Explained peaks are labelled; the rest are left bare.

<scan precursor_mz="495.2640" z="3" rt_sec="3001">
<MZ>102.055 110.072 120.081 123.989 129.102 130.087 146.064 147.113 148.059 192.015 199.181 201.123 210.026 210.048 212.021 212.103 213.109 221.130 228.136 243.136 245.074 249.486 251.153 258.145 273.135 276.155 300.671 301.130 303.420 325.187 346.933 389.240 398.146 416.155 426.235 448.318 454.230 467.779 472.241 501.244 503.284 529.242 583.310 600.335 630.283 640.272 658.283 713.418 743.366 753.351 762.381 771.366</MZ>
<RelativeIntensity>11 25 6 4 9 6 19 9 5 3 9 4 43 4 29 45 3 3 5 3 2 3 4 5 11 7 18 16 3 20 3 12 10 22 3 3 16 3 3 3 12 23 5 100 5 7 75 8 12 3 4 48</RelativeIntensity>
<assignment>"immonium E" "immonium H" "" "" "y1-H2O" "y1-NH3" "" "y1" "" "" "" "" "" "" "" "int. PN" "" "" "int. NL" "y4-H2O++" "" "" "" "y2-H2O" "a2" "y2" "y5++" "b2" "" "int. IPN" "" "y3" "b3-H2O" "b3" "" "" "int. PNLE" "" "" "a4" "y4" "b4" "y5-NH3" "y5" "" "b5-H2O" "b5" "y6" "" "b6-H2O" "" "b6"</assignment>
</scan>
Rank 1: HYDLELIPNLEK (99%)
Mods: none
Monoisotopic mass: 1482.7718 Da
Error: -1.1 ppm
Explained intensity: 75%
Neutral mass: 1482.770 Da
Order not shown by the fragments: H1-Y2

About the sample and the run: Digestion protease: trypsin. Fragment spectra were generated by HCD and measured on Q Exactive.